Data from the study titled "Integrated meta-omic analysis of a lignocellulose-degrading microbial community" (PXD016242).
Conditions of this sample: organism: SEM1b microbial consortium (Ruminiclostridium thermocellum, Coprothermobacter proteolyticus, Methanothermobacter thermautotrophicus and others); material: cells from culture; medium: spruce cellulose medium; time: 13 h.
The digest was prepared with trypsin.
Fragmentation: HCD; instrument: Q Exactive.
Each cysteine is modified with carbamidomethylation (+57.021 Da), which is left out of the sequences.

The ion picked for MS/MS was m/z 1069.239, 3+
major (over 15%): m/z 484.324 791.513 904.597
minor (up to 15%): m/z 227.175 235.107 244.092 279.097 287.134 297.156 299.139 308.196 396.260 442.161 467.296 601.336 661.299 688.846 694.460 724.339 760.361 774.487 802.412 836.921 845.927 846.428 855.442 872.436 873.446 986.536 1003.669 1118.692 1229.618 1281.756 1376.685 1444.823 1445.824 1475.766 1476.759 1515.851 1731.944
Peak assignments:
- 484.324: y4
- 694.460: y6
- 791.513: y7
- 396.260: y7^2+
- 904.597: y8
- 1003.669: y9
- 1118.692: y10
- 1281.756: y11
- 1444.823: y12
- 1515.851: y13
- 227.175: b2
- 601.336: b6
- 802.412: b9
- 873.446: b10
- 986.536: b11
- 1229.618: b14
- 1376.685: b15
- 1475.766: b16
- 467.296: y4-NH3
- 774.487: y7-NH3
- 855.442: b10-H2O
- 235.107: internal AY
- 244.092: internal GAD
- 279.097: internal YD
- 287.134: internal NTA
- 308.196: internal LPP
- 442.161: internal YYD
- 1445.824: y12 isotope
- 1476.759: b16 isotope
Best candidate: LIVGAM(ox)GGSAIGADFVNTAYYDVLPPIPVIR
Chance of being right: 99%
PTMs: oxidation on M6; Formula: C148H233N35O42S; Theoretical neutral mass: 3204.6893 Da; Bond coverage: 17 of 30; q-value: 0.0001; Organism: Coprothermobacter proteolyticus; Neutral mass: 3204.695 Da; Residues the ladder does not order: V3-M6, G7-S9, G12-D14, N17-T18, P26-I27, P28-R31